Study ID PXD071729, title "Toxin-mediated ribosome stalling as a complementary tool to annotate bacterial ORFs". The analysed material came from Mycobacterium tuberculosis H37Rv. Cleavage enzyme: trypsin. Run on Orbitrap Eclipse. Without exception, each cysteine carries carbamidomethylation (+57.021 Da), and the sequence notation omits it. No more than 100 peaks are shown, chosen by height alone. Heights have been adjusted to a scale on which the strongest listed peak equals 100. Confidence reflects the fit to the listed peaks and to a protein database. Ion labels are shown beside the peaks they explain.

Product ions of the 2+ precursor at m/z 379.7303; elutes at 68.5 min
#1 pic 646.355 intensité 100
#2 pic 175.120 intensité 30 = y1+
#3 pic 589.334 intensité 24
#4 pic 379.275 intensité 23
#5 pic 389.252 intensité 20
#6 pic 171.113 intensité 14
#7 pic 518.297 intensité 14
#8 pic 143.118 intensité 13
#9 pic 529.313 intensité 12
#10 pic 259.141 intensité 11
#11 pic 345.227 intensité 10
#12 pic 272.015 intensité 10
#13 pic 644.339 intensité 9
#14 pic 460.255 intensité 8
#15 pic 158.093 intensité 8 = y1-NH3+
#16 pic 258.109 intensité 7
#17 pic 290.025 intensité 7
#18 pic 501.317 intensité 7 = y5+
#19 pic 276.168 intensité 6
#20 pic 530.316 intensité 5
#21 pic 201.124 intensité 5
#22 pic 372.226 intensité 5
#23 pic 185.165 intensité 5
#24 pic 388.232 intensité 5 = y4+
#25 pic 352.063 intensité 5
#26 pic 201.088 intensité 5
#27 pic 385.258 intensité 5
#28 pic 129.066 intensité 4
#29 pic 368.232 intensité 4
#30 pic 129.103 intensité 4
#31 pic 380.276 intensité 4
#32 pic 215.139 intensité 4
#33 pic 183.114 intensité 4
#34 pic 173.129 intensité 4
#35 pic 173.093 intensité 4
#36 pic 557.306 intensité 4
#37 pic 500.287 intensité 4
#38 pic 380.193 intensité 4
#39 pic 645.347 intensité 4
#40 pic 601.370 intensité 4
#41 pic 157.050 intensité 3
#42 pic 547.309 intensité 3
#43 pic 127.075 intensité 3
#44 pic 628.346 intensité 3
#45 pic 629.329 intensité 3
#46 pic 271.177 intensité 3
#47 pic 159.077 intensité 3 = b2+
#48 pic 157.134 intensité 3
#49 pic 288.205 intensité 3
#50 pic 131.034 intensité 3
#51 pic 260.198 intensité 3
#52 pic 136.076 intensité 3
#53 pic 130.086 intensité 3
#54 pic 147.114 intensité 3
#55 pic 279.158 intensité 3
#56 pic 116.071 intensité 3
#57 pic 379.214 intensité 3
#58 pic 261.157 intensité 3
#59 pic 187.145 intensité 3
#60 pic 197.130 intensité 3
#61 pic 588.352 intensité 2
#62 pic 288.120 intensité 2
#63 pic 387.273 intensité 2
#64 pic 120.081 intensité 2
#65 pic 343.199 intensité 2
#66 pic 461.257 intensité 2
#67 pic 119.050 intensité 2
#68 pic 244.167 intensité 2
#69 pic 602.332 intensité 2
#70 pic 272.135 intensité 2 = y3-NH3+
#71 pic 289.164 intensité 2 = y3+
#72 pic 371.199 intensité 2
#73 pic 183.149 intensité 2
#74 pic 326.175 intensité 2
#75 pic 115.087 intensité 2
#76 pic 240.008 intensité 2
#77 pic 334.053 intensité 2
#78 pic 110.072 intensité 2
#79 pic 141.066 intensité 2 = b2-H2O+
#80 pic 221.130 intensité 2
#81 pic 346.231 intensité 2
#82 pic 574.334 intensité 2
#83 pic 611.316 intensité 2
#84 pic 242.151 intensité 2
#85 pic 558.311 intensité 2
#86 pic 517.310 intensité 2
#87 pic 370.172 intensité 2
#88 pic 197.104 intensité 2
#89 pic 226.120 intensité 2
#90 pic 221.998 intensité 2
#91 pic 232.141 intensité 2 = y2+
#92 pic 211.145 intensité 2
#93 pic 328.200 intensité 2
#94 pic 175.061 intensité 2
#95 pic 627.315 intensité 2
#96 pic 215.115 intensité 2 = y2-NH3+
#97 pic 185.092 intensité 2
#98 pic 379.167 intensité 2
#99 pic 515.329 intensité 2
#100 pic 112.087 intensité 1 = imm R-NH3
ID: TGVLVGGR 90%
Formula: C32H59N11O10
Mass error: +1.9 ppm
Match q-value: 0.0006
From protein: NADH-quinone oxidoreductase subunit G (nuoG, P9WIV9)
Residues: 329-336
Organism: Mycobacterium tuberculosis
Measured neutral mass: 757.446 Da
Likely interfering peptide: LSPDGLR, 2+, precursor 379.21. Ions: 201.124 (b2+), 288.205 (y2+), 345.227 (y3+), 460.255 (y4+), 557.306 (y5+), 644.339 (y6+)